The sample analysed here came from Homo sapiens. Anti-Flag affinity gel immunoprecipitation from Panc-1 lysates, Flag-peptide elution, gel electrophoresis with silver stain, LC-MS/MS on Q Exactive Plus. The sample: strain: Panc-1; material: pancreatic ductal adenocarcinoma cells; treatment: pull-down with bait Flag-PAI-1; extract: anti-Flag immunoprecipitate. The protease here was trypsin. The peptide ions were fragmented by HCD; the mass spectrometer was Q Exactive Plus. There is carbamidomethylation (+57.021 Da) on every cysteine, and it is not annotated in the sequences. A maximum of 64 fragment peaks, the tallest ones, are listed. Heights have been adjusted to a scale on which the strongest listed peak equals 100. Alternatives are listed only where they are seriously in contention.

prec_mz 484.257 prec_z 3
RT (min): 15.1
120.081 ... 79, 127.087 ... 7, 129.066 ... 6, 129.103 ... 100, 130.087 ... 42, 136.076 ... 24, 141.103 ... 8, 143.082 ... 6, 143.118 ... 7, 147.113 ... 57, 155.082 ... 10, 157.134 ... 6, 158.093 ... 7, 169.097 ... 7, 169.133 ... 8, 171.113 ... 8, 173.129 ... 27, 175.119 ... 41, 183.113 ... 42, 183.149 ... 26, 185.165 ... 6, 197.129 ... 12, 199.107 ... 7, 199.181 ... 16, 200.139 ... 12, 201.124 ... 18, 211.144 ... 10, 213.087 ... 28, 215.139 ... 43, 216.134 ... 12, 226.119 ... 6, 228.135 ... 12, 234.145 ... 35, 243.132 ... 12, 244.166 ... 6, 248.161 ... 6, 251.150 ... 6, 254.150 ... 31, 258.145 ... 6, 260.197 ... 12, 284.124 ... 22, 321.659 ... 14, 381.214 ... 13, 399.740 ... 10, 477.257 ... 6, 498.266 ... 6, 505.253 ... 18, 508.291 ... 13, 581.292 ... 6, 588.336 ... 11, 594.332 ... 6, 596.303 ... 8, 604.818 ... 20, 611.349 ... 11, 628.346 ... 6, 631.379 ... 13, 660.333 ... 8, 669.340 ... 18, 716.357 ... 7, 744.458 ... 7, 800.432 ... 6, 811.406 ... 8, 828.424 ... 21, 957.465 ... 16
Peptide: LEQTRLEAEFSK
Certainty: 0.99
Modifications: none | Molecular formula: C63H103N17O22 | Calculated mass: 1449.7464 Da | Share of listed intensity explained: 42% | Cleavages seen: 7 of 11 | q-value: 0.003 | Protein match: Girdin (CCDC88A, Q3V6T2) | Organism: Homo sapiens | Residues whose order the peaks leave open: Q3-R5, L6-E7, A8-E9
Annotated peaks:
imm. F: 120.081
y(1)-H2O: 129.103
y(1)-NH3: 130.087
y(1): 147.113
a(2): 215.139
y(2)-H2O: 216.134
y(2): 234.145
b(2): 243.132
y(3): 381.214
y(5): 581.292
y(10)-NH3²⁺: 596.303
y(10)²⁺: 604.818
b(5): 628.346
y(11)-H2O²⁺: 660.333
y(11)²⁺: 669.340